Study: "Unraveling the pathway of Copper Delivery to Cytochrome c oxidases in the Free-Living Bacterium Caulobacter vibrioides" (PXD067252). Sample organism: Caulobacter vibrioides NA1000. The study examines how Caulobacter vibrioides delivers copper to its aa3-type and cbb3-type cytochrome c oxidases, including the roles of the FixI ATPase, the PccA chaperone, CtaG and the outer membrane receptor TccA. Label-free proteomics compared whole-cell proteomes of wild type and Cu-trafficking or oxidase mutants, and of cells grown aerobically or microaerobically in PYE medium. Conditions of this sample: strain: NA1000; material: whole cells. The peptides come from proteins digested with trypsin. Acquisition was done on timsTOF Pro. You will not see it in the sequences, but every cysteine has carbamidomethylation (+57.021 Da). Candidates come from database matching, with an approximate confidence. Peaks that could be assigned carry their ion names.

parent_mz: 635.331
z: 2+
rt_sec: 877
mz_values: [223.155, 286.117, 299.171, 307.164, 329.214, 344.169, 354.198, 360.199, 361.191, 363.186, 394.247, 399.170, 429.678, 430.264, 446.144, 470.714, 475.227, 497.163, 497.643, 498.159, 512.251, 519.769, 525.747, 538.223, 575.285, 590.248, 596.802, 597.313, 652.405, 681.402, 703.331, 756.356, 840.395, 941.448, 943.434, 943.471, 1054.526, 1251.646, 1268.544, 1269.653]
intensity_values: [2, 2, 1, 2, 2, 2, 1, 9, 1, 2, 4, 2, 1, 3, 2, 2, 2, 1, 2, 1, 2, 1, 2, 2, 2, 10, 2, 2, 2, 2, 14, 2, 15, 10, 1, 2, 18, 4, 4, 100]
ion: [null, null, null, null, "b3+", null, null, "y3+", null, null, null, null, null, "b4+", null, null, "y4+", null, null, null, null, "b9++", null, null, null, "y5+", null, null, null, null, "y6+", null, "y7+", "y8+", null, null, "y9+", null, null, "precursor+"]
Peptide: SKLTHIDDQGR, almost certain, 99%
Modifications: none; Elemental formula: C52H88N18O19; Cleavages seen: 8 of 10; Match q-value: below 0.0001; Taxon: Caulobacter vibrioides; Observed mass: 1268.647 Da